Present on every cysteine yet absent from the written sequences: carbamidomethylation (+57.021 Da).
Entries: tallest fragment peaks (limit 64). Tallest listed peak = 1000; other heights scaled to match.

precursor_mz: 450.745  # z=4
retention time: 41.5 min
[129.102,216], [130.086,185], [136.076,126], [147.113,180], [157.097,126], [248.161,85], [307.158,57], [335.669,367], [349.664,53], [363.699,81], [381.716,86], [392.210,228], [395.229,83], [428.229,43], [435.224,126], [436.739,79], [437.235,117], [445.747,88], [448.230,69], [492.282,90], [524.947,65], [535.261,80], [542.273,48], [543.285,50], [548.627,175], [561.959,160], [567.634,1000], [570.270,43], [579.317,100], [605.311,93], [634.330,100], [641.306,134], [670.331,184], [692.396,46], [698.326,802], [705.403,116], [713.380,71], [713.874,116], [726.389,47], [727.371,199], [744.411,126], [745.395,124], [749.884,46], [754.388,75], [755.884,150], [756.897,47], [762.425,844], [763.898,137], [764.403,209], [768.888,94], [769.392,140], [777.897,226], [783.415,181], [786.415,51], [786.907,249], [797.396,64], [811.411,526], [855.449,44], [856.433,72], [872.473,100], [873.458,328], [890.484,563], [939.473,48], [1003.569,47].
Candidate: VGAYRSYIQGGRPFTK
Certainty: 99%
Mods: none
Elemental formula: C82H126N24O22
Explained intensity: 49%
Protein match: Protein Wiz (WIZ, O95785)
Location: 1449-1464
Ions assigned:
[129.102,216] [a2], [130.086,185] [y1-NH3], [136.076,126] [immonium Y], [147.113,180] [y1], [157.097,126] [b2], [248.161,85] [y2], [307.158,57] [n/a], [335.669,367] [n/a], [349.664,53] [n/a], [363.699,81] [n/a], [381.716,86] [y7^2], [392.210,228] [n/a], [395.229,83] [y3], [428.229,43] [n/a], [435.224,126] [n/a], [436.739,79] [y8-H2O^2], [437.235,117] [y8-NH3^2], [445.747,88] [y8^2], [448.230,69] [int(GAYR)], [492.282,90] [y4], [524.947,65] [y13^3], [535.261,80] [n/a], [542.273,48] [n/a], [543.285,50] [n/a], [548.627,175] [y14^3], [561.959,160] [n/a], [567.634,1000] [y15^3], [570.270,43] [int(YRSY)], [579.317,100] [n/a], [605.311,93] [n/a], [634.330,100] [b6], [641.306,134] [n/a], [670.331,184] [n/a], [692.396,46] [n/a], [698.326,802] [n/a], [705.403,116] [y6], [713.380,71] [n/a], [713.874,116] [n/a], [726.389,47] [n/a], [727.371,199] [n/a], [744.411,126] [y7-H2O], [745.395,124] [y7-NH3], [749.884,46] [n/a], [754.388,75] [n/a], [755.884,150] [n/a], [756.897,47] [n/a], [762.425,844] [y7], [763.898,137] [n/a], [764.403,209] [n/a], [768.888,94] [n/a], [769.392,140] [n/a], [777.897,226] [n/a], [783.415,181] [n/a], [786.415,51] [n/a], [786.907,249] [n/a], [797.396,64] [b7], [811.411,526] [n/a], [855.449,44] [n/a], [856.433,72] [n/a], [872.473,100] [y8-H2O], [873.458,328] [y8-NH3], [890.484,563] [y8], [939.473,48] [n/a], [1003.569,47] [y9].

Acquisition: This sample is of Homo sapiens origin. Experimental condition: strain: U2OS; treatment: hydroxyurea; time: 2 h; extract: His10-SUMO-2 conjugate purification (denaturing). enzyme=trypsin. Fragmentation used: HCD.